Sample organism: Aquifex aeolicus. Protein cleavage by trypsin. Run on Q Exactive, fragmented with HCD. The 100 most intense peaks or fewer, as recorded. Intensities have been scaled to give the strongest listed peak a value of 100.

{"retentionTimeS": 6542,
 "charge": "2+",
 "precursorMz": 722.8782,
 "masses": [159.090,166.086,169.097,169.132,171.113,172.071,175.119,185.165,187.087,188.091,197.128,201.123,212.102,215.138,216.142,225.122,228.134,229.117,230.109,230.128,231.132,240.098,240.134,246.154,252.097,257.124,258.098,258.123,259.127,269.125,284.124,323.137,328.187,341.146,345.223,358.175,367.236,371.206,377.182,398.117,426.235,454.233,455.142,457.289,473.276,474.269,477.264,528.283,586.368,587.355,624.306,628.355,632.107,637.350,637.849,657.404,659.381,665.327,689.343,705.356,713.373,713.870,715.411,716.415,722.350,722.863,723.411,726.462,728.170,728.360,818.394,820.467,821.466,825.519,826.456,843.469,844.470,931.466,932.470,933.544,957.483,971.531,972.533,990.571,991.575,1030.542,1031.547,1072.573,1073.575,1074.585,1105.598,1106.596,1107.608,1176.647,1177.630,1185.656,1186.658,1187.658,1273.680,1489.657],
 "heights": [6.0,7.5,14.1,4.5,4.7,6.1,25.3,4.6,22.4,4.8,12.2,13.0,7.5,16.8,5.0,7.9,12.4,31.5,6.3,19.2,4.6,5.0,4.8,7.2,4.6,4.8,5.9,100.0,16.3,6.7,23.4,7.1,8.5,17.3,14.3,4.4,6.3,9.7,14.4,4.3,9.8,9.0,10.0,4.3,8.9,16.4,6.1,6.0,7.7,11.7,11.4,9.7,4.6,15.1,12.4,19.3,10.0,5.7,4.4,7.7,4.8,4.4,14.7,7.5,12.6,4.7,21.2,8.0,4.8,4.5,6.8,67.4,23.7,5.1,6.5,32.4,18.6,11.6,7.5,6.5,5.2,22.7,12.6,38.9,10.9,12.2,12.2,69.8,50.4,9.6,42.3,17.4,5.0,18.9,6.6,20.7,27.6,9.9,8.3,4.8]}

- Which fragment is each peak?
  820.467 → y7
1105.598 → y10
990.571 → y9
175.119 → y1
821.466 → y7 13C
284.124 → int PAD
657.404 → y6
1176.647 → y11
1106.596 → y10 13C
341.146 → int PADG
637.350 → y12(2+)
345.223 → y3
637.849 → y12(2+) 13C
991.575 → y9 13C
628.355 → y12-H2O(2+)
473.276 → y4
1273.680 → y12
586.368 → y5
246.154 → y2
323.137 → b4-NH3
269.125 → b3
933.544 → y8
172.071 → b2
1107.608 → y10 13C2
252.097 → b3-NH3

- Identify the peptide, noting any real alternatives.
  1. GNPADGIYALQVAR (99%)

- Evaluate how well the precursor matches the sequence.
  The calculated m/z is 722.8808, so the error is -3.6 ppm.

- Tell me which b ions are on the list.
  b2 and b3.